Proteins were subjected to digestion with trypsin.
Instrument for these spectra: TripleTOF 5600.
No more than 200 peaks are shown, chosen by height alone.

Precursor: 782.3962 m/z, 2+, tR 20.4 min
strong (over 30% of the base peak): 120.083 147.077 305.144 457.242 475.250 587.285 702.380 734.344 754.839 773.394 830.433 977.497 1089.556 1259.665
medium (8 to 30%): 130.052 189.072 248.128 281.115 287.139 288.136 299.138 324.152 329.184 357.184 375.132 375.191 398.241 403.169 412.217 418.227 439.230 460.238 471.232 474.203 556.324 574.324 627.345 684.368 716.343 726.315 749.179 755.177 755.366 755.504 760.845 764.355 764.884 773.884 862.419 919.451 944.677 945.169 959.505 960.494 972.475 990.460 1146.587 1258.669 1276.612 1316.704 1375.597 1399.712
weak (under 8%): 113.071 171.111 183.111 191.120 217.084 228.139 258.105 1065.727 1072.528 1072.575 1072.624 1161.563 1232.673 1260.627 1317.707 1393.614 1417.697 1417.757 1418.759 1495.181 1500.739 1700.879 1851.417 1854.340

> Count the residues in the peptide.
Length: 16 residues.

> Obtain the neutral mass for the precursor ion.
In daltons, 1562.778, from (m/z − 1.00728) × 2.

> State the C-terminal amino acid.
Q, that is, glutamine.

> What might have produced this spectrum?
GMVDALFQGAVGLGTQ - 0.99

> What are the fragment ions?
120.083 is F immonium, 130.052 is y1-NH3, 147.077 is y1, 189.072 is b2, 248.128 is y2, 287.139 is y3-H2O, 288.136 is b3, 305.144 is y3, 329.184 is int(GLGT), 403.169 is b4, 418.227 is y4, 457.242 is y5-H2O, 474.203 is b5, 475.250 is y5, 574.324 is y6, 587.285 is b6, 627.345 is y7-H2O, 684.368 is y8-H2O, 702.380 is y8, 716.343 is b7-H2O, 734.344 is b7, 773.394 is precursor-H2O(2+), 773.884 is precursor-NH3(2+), 830.433 is y9, 862.419 is b8, 919.451 is b9, 959.505 is y10-H2O, 960.494 is y10-NH3, 972.475 is b10-H2O, 977.497 is y10, 990.460 is b10, 1072.528 is b11-NH3, 1072.575 is y11-H2O, 1089.556 is b11, 1146.587 is b12, 1258.669 is y13-H2O, 1259.665 is b13, 1399.712 is b15-H2O, 1417.697 is b15

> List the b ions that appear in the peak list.
b2, b3, b4, b5, b6, b7, b8, b9, b10, b11, b12, b13 and b15.

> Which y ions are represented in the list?
y1, y2, y3, y4, y5, y6, y8, y9 and y10.